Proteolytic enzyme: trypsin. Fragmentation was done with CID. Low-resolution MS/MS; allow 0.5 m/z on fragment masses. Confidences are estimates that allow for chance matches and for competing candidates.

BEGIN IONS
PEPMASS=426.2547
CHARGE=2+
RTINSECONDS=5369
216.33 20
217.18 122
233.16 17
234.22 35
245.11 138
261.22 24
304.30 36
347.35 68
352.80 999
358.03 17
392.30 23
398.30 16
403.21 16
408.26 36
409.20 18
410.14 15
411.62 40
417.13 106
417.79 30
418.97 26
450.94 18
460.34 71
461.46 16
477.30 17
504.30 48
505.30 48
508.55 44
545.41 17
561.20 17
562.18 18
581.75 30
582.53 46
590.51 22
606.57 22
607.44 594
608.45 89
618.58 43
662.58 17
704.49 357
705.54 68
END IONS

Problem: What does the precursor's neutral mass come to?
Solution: Result 850.495 Da; calc: (m/z − 1.00728) × 2.

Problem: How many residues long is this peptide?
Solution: Number of residues: 7.

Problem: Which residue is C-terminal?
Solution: Lysine, symbol K.

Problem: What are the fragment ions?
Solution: 234.22 is y2; 347.35 is y3; 460.34 is y4; 607.44 is y5; 304.30 is y5^2; 704.49 is y6; 352.80 is y6^2; 245.11 is b2; 392.30 is b3; 505.30 is b4; 618.58 is b5; 217.18 is a2 or y2-17; 417.13 is prec-18^2; 461.46 is y4 iso1; 608.45 is y5 iso1

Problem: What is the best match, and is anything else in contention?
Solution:
1. FPFIISK, 0.99

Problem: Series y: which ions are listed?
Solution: y2, y3, y4, y5 and y6.

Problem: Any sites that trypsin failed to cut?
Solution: None present.

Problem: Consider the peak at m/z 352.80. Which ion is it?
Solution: Identity of m/z 352.80: y6^2 - the last 6 residues (PFIISK), charge 2+.

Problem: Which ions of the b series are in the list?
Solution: b2, b3, b4 and b5.